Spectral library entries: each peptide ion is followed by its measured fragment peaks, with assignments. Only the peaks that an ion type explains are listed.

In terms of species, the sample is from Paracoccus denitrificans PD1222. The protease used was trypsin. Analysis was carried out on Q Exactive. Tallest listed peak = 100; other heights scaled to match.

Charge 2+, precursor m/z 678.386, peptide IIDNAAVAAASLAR
157.134 7 LA-CO internal
175.119 19 y1
185.129 9 LA internal
186.088 5 NA internal
199.181 100 a2
227.175 31 b2
230.077 13 DN internal
230.112 8 AAS internal
257.125 10 NAA internal
301.115 27 DNA internal
342.203 15 b3
343.161 9 IDN internal
372.152 18 DNAA internal
414.197 17 IDNA internal
439.217 6 b4-NH3
446.273 11 y4
456.245 5 b4
510.255 10 b5-NH3
517.310 15 y5
527.283 15 b5
581.294 7 b6-NH3
588.347 35 y6
659.384 96 y7
758.452 76 y8
829.489 90 y9
900.527 24 y10
1014.569 21 y11
1112.577 9 y12-NH3
1129.596 81 y12
Chance of being right: 0.99

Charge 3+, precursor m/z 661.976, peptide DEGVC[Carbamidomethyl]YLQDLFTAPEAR
158.092 10 y1-NH3
173.092 9 TA internal
175.119 57 y1
187.072 9 EG internal
201.087 9 EA internal
217.082 31 a2
242.151 12 LQ internal
245.077 17 b2
246.157 45 y2
302.098 29 b3
472.254 72 y4
543.293 43 y5
644.338 100 y6
773.397 14 y7-H2O
791.412 62 y7
1019.502 11 y9
1080.433 11 b9
Chance of being right: 0.99